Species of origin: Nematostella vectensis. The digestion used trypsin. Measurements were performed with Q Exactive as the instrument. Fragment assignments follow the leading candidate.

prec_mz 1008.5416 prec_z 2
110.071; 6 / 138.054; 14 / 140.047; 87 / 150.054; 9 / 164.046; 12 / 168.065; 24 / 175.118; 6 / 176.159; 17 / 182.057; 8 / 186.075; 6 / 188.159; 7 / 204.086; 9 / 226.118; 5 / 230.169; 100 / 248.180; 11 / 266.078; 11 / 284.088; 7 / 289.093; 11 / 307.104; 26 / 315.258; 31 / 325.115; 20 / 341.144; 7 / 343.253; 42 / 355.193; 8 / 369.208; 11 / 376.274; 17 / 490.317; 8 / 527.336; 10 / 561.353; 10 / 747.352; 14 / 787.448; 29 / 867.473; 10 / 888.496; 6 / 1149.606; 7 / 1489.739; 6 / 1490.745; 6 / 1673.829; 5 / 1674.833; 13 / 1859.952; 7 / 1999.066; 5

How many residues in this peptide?
Residues: 14.

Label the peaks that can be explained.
[(376.274, "y1"), (490.317, "y2"), (561.353, "y3"), (787.448, "y5"), (888.496, "y6"), (1149.606, "y8"), (1489.739, "y11"), (1673.829, "y13"), (343.253, "b1"), (527.336, "b3"), (867.473, "b6"), (315.258, "a1"), (341.144, "internal PQD"), (230.169, "intact tag"), (1490.745, "y11 13C")]

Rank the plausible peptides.
  [TMT6plex]-LPSPQDFNTPEANK[TMT6plex]: 99%

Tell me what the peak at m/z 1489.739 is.
m/z 1489.739 = y11; the last 11 residues (PQDFNTPEANK), charge 1+.

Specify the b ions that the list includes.
b1, b3 and b6.

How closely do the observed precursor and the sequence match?
m/z (calc) = 1008.5438; error = -2.1 ppm.

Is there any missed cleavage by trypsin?
No, none.